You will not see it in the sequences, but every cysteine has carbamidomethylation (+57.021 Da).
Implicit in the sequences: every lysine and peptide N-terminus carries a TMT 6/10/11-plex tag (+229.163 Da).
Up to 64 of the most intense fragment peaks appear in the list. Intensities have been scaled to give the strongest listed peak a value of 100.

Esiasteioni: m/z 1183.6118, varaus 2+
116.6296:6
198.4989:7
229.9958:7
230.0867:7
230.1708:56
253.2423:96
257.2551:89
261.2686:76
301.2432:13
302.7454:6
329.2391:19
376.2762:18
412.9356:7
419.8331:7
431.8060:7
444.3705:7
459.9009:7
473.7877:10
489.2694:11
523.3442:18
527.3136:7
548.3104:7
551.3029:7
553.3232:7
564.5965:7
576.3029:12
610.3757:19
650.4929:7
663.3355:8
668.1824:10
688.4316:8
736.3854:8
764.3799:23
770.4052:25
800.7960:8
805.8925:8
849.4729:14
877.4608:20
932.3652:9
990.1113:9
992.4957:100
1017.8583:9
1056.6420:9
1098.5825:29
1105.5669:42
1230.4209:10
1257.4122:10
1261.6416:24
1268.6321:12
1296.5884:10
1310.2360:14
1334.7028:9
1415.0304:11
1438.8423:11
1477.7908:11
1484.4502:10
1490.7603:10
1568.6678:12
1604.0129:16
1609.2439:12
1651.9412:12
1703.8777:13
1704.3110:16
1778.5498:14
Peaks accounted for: 992.4957 = b7, 230.1708 = whole tag, 1105.5669 = b8, 1098.5825 = y7, 770.4052 = y4, 1261.6416 = y8, 764.3799 = b5, 877.4608 = b6, 610.3757 = y3, 329.2391 = b1, 523.3442 = y2, 376.2762 = y1, 849.4729 = a6, 1703.8777 = y12, 301.2432 = a1, 576.3029 = b3, 1268.6321 = b9, 489.2694 = b2, 663.3355 = b4, 736.3854 = y10-H2O++, 548.3104 = a3
Suggested sequence: VCSSTLDIYTNICSFK
How sure: confident
Modifications: only the fixed ones | Molecular formula: C98[13C]8H170N22[15N]2O32S2 | Theoretical neutral mass: 2365.2064 Da | Bonds covered: 13 of 15 | Order taken from the database: T10-I12

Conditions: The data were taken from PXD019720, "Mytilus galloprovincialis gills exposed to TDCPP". The sample analysed here came from Mytilus galloprovincialis. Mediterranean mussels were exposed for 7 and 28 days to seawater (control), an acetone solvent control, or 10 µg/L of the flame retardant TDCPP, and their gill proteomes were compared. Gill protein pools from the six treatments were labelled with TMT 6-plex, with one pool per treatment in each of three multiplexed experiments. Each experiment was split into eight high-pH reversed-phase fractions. The sample: run type: fraction series; material: gills; mixed conditions: control, solvent control (acetone) and TDCPP 10 µg/L at 7 and 28 days; extract: high pH reversed-phase peptide fraction; fraction: fraction 7. The protease used was trypsin. Instrument used: LTQ Orbitrap Elite.